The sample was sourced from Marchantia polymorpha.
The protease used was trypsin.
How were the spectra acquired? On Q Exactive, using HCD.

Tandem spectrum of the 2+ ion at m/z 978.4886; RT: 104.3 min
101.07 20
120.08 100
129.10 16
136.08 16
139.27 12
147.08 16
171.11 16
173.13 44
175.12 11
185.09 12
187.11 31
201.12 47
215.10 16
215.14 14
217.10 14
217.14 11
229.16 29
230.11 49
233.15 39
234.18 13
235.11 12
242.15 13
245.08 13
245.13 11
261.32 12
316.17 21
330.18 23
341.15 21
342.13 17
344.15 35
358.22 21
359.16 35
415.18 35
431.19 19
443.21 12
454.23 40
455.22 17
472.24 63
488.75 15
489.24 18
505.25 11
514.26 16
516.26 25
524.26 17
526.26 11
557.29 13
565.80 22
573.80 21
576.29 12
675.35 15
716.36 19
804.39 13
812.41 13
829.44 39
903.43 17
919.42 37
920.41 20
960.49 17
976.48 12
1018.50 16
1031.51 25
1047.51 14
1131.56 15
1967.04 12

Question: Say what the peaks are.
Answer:
m/z 101.07: a1
m/z 120.08: F immonium
m/z 215.14: y2-18
m/z 230.11: b2
m/z 233.15: y2
m/z 341.15: b3-18
m/z 342.13: b3-17
m/z 344.15: internal-VED
m/z 358.22: internal-LPF
m/z 359.16: b3
m/z 415.18: internal-AVED
m/z 443.21: internal-VEDV
m/z 454.23: b4-18
m/z 455.22: b4-17
m/z 472.24: b4
m/z 505.25: internal-PFLM(ox)
m/z 576.29: internal-PFLM(ox)A
m/z 716.36: b6
m/z 812.41: b7-17
m/z 829.44: b7
m/z 976.48: b8
m/z 1047.51: b9

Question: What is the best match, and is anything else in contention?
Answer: QTELPFLM(ox)AVEDVFSIT (confidence 99%)

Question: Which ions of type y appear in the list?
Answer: y2.

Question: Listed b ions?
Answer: b2, b3, b4, b6, b7, b8 and b9.

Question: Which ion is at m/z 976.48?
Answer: The ion observed at m/z 976.48 is b8. It represents the first 8 residues (QTELPFLM), charge 1+.

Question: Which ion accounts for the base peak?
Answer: The peak at m/z 120.08 comes from F immonium, that is, the immonium ion of phenylalanine.